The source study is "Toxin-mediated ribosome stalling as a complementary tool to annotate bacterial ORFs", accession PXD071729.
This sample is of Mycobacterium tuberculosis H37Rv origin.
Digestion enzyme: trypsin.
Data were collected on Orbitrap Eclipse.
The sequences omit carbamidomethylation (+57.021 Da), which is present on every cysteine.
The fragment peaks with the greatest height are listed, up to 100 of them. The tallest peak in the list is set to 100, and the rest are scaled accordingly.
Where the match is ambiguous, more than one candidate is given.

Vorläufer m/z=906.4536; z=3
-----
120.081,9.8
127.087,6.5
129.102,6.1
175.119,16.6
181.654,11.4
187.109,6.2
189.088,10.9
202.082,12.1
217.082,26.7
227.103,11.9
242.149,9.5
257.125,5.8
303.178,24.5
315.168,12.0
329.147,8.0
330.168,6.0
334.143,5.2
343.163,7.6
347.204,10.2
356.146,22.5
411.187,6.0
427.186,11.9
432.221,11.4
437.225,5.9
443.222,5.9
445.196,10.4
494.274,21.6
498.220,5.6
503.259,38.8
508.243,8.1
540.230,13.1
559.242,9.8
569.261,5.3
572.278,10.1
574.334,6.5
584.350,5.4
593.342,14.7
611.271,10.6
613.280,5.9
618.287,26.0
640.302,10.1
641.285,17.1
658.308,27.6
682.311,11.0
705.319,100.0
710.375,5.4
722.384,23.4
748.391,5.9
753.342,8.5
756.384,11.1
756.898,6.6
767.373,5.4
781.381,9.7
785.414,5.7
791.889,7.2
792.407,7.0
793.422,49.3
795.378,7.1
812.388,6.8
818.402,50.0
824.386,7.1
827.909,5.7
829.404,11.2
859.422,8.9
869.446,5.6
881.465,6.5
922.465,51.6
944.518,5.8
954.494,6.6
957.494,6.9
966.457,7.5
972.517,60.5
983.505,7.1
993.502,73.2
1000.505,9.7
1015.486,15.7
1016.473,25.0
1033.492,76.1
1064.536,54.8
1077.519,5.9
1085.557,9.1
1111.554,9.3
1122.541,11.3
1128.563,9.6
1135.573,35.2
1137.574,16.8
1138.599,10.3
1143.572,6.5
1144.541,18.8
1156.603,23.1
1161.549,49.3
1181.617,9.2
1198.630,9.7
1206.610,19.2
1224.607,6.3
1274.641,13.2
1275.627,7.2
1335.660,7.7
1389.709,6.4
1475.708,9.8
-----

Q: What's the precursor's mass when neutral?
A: From (m/z − 1.00728) × 3 we get 2716.339 Da.

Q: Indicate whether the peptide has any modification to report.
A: None.

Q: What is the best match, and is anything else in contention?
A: KTVGETWGLPSPEEAAAAEAEVFATR (confidence 0.99)

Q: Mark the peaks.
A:
- y1, 175.119
- y3, 347.204
- y4, 494.274
- y5, 593.342
- y6, 722.384
- y7, 793.422
- y8, 922.465
- y9, 993.502
- y10, 1064.536
- y11, 1135.573
- y12, 1206.610
- y13, 1335.660
- y15++, 781.381
- b9, 972.517
- b11, 1156.603
- b15++, 791.889
- b11-H2O, 1138.599
- b16-H2O++, 818.402
- a9, 944.518
- internal EAAA, 343.163
- internal PEE, 356.146
- internal PSPE, 411.187
- internal PEEA, 427.186
- internal PEEAA, 498.220
- internal PSPEE, 540.230
- internal PEEAAA, 569.261
- internal PSPEEA, 611.271
- immonium F, 120.081